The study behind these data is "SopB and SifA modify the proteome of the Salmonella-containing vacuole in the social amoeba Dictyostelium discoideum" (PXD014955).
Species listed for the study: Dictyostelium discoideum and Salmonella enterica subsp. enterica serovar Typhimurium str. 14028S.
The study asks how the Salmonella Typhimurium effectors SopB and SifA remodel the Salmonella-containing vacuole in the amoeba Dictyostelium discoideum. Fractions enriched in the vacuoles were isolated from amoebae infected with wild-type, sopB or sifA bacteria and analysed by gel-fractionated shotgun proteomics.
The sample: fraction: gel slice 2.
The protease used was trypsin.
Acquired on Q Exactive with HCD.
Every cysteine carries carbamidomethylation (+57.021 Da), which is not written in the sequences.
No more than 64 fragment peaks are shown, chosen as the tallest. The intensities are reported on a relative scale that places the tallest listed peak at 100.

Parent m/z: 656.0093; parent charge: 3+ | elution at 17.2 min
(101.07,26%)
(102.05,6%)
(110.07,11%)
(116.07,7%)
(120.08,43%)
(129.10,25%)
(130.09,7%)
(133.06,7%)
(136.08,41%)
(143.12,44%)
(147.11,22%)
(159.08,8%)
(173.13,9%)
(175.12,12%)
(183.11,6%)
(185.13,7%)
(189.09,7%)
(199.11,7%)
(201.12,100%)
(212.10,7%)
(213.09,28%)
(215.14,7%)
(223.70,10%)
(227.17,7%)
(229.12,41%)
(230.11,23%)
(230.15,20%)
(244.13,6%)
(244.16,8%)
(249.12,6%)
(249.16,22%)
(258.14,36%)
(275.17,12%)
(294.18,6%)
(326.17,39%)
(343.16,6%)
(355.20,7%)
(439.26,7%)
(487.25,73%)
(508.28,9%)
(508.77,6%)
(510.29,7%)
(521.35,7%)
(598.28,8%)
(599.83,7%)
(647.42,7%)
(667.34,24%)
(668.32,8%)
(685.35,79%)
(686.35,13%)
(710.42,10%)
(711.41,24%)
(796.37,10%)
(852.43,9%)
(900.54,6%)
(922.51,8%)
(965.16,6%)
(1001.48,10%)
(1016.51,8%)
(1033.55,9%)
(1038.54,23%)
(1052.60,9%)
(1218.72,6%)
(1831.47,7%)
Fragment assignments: 101.07 immonium Q; 129.10 y1-H2O; 130.09 y1-NH3; 147.11 y1; 185.13 int(IA); 189.09 int(ST); 199.11 int(PT); 201.12 a2; 212.10 int(NP); 213.09 int(PD); 227.17 int(II); 229.12 b2; 230.11 int(TQ); 244.13 y4(2+); 258.14 y2-NH3; 275.17 y2; 326.17 int(PDI); 343.16 b3; 439.26 int(PDII); 487.25 y4; 510.29 int(PDIIA); 667.34 y6-H2O; 668.32 b6; 685.35 y6; 796.37 y7-NH3; 852.43 b8; 1001.48 y9
First choice: DLNPDIIAISTQPTPDQK
Probability: 0.99
Mods: none; Molecular formula: C85H140N22O31; Theoretical neutral mass: 1965.0055 Da; Intensity explained: 58%; Backbone bonds with an ion: 9 of 17; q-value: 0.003; Species: Dictyostelium discoideum; Order not shown by the fragments: D1-L2, P4-I6, I7-A8, S10-Q12, P13-T14, P15-D16